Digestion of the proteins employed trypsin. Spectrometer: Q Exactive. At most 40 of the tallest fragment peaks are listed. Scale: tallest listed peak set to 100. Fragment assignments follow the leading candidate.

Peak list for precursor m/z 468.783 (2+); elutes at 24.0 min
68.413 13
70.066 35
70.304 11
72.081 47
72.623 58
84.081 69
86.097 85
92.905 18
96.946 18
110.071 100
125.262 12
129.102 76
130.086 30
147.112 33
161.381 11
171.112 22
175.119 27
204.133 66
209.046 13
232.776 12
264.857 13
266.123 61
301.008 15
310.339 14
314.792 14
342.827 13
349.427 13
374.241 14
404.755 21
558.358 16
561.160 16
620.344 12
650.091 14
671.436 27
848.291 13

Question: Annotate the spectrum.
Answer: 147.112: y1 +K | 204.133: y2 +G | 374.241: y4 +GI | 558.358: y6 +AL | 671.436: y7 +L | 404.755: y8(2+) +H | 266.123: b3 +AGH | 620.344: b7 | 129.102: y1-H2O | 130.086: y1-NH3 | 171.112: int(LG) | 84.081: immonium K-NH3 | 86.097: immonium L/I | 110.071: immonium H

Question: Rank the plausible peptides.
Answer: AGHLALGIGK (firm, 99%)

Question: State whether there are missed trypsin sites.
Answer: Zero.

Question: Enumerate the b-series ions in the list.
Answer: b3 and b7.

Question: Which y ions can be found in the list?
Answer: y1, y2, y4, y6, y7 and y8.

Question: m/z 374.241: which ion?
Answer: mz=374.241; ion=y4; description=the last 4 residues (GIGK), charge 1+